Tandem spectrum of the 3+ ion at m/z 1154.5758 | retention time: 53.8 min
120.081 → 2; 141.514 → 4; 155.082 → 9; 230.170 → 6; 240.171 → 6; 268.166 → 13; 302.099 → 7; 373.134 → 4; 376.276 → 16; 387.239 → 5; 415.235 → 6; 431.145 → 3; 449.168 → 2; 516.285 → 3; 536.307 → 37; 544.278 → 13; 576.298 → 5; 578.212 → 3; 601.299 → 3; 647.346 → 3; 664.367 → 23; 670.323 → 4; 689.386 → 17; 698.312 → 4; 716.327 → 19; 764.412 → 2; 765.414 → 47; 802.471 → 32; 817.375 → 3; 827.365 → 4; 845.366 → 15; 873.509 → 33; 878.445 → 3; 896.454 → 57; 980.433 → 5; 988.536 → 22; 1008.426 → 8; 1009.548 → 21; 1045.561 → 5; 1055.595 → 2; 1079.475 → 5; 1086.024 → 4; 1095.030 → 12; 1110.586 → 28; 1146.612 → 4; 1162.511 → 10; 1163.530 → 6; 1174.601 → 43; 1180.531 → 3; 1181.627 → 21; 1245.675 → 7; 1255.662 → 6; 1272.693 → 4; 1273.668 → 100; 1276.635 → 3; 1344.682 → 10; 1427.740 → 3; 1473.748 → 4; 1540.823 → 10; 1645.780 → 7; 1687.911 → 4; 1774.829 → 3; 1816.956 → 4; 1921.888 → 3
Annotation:
* 120.081 = imm(F)
* 155.082 = PG internal
* 230.170 = whole tag
* 268.166 = PGL internal
* 302.099 = N[Deamidated]GE internal
* 373.134 = AN[Deamidated]GE internal
* 376.276 = y1
* 415.235 = PGLF internal
* 431.145 = EGDE internal
* 449.168 = FEGD internal
* 536.307 = y2
* 544.278 = PGLFE internal
* 576.298 = b3
* 601.299 = PGLFEG internal
* 647.346 = y3-NH3
* 664.367 = y3
* 689.386 = b4
* 765.414 = y4
* 802.471 = b5
* 873.509 = b6
* 878.445 = y5-H2O
* 896.454 = y5
* 988.536 = b7
* 1009.548 = y6
* 1045.561 = b8
* 1086.024 = y17-H2O^2+
* 1095.030 = y17^2+
* 1110.586 = y7
* 1146.612 = a9
* 1174.601 = b9
* 1181.627 = y8
* 1245.675 = a10
* 1255.662 = b10-H2O
* 1273.668 = b10
* 1344.682 = y9
* 1427.740 = b12
* 1540.823 = b13
* 1645.780 = y12
* 1687.911 = b14
* 1774.829 = y13
* 1921.888 = y14
Candidate peptides:
  [TMT6plex]-MNTLLAN[Deamidated]GEVPGLFEGDEYATLMTQC[Carbamidomethyl]K[TMT6plex] - near certain, 99%
PTMs: a TMT 6/10/11-plex tag on the N-terminus, deamidation on N7, carbamidomethylation on C26 and a TMT 6/10/11-plex tag on K27; Formula: C145[13C]8H243N33[15N]2O49S3; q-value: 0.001; Order taken from the database: M1-T3, P11-G12, G16-E18

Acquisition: In terms of species, the sample is from Rattus norvegicus. The study asks how gonadotropin-releasing hormone (GnRH) stimulation changes protein abundance and protein phosphorylation in the rat adenohypophysis, in relation to FSH synthesis and secretion. Male rats received a GnRH analog (gonadorelin) or served as negative controls, three pooled replicates per group. Samples were TMT-labelled, combined, fractionated by high-pH HPLC and analysed for the proteome and an IMAC-enriched phosphoproteome. Sample details: material: adenohypophysis; multiplexed conditions: negative control and GnRH (gonadorelin) treated. The proteins underwent trypsin digestion. Instrument: Q Exactive HF; fragmentation: HCD.